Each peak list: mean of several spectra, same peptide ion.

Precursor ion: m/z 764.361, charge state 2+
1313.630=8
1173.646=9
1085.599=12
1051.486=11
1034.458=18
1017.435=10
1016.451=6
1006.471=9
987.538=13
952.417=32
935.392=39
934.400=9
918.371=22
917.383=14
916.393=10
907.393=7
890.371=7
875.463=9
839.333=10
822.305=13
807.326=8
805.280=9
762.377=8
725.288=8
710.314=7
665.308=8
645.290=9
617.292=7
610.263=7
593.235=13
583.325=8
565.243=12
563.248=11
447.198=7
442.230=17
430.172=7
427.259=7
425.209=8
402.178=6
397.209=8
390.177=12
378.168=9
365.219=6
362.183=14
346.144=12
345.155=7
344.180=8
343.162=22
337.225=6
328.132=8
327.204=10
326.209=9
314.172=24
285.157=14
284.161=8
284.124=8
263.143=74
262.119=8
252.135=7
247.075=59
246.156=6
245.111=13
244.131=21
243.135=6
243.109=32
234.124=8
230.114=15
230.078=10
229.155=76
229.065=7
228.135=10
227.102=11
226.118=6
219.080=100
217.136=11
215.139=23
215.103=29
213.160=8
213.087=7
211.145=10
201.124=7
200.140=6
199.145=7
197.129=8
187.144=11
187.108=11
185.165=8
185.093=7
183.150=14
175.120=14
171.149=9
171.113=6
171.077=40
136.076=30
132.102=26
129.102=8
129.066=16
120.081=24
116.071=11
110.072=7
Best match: GANFGYDNLVVDML, probability 0.99
Modifications: none; Theoretical neutral mass: 1526.7075 Da; Share of listed intensity explained: 35%; Cleavages seen: 12 of 13; Order taken from the database: G1-A2
Fragment ions:
120.081 immonium F
129.066 b2
132.102 y1
136.076 immonium Y
243.109 b3
263.143 y2
314.172 VVD internal
327.204 NLV internal
343.162 DNL internal
346.144 VDM internal
362.183 a4
378.168 y3
390.177 b4
427.259 LVVD internal
430.172 b5-NH3
442.230 DNLV internal
447.198 b5
593.235 b6-NH3
610.263 b6
725.288 b7
822.305 b8-NH3
839.333 b8
934.400 b9-H2O
935.392 b9-NH3
952.417 b9
1034.458 b10-NH3
1051.486 b10

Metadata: This one is from Escherichia coli. Fragment ions were generated by HCD.